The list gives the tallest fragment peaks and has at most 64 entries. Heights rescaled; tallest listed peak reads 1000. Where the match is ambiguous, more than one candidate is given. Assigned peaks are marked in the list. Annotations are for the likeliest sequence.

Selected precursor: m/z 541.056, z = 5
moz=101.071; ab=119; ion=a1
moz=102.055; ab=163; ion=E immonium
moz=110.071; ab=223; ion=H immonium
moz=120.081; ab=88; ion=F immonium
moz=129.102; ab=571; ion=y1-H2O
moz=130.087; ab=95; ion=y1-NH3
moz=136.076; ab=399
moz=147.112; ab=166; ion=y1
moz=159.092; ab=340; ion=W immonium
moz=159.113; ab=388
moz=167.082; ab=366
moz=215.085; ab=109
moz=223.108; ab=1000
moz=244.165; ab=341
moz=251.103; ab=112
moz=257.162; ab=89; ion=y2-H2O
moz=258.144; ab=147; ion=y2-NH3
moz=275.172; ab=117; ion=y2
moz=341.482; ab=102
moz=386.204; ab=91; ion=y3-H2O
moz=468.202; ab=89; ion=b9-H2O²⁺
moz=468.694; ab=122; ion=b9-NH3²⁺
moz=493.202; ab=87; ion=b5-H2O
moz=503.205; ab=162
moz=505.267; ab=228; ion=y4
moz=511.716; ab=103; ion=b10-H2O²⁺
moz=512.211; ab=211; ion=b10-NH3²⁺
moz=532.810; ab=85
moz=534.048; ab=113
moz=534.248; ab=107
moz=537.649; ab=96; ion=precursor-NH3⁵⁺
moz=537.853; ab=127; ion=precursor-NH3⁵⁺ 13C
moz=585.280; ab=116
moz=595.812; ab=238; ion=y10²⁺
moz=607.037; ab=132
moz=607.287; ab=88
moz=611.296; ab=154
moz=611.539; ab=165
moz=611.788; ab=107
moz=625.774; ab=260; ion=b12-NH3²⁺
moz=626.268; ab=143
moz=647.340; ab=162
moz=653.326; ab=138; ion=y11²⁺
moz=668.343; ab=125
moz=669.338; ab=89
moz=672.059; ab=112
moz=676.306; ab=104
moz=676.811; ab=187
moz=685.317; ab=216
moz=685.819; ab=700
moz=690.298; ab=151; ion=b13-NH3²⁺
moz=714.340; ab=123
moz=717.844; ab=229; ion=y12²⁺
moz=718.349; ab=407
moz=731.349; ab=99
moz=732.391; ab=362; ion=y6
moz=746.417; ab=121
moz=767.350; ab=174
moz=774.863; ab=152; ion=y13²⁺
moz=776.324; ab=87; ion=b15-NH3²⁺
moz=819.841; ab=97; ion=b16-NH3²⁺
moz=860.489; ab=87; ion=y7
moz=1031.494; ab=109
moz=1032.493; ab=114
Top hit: QMGGHFGTHSLNEDGSWKNLTEQK
P(correct): 90%
Modified residues: none | Formula: C115H173N35O39S | Monoisotopic mass: 2700.2351 Da | Share of listed intensity explained: 42% | Backbone bonds with an ion: 9 of 23 | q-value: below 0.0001 | Order taken from the database: Q1-L11, G15-W17, N19-L20, T21-E22

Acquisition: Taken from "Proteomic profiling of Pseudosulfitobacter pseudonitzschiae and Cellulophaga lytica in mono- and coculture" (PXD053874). The study covers Cellulophaga lytica and Pseudosulfitobacter pseudonitzschiae. Recorded for this sample: material: cells from agar colonies; medium: RMAR agar (1.2% agar). The protein sample was treated with trypsin for digestion. MS/MS on Orbitrap Exploris 480, fragmentation by HCD.